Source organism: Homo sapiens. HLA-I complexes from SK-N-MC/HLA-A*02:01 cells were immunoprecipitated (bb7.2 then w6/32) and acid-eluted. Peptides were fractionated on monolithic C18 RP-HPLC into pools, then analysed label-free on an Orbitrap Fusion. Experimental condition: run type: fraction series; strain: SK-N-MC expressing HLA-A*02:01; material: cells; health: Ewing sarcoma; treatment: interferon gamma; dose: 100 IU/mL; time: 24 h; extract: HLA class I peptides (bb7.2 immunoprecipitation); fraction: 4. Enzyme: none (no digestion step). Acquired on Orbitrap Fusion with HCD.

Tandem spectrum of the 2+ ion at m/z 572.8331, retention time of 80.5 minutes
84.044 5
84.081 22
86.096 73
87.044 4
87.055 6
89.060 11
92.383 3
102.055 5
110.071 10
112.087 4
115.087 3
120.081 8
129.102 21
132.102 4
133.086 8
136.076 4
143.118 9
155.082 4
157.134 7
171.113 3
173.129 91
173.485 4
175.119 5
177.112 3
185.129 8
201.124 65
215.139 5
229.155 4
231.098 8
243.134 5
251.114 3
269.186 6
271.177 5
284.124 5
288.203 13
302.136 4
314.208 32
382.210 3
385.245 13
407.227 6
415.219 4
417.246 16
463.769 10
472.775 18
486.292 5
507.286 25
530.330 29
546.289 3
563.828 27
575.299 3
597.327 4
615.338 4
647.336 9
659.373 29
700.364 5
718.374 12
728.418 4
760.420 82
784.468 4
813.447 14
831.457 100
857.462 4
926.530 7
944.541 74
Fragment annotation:
y1 132.102
y2 288.203
y3 417.246
y4 530.330
y5 659.373
y6 760.420
y7 831.457
y8 944.541
y8 2+ 472.775
b2 201.124
b3 314.208
b4 385.245
b5 486.292
b6 615.338
b7 728.418
b8 857.462
b9 2+ 507.286
y2-NH3 271.177
y7-H2O 813.447
y7-H2O 2+ 407.227
y8-H2O 926.530
y8-H2O 2+ 463.769
b6-H2O 597.327
a2 173.129
parent-H2O 2+ 563.828
int LA-CO 157.134
int LA 185.129
int EI-CO 215.139
int TE 231.098
int EI 243.134
int ATE-H2O 284.124
int ATE 302.136
int LATE 415.219
immonium E-H2O 84.044
immonium L/I 86.096
immonium E 102.055
immonium R-NH3 112.087
Possible sequences:
1. SLLATEIERL: 99%
Modified residues: none
Calculated monoisotopic mass: 1143.6499 Da
Precursor mass error: +1.5 ppm
Cleavages seen: 8 of 9
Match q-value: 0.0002
Protein's organism: Homo sapiens
Measured neutral mass: 1143.652 Da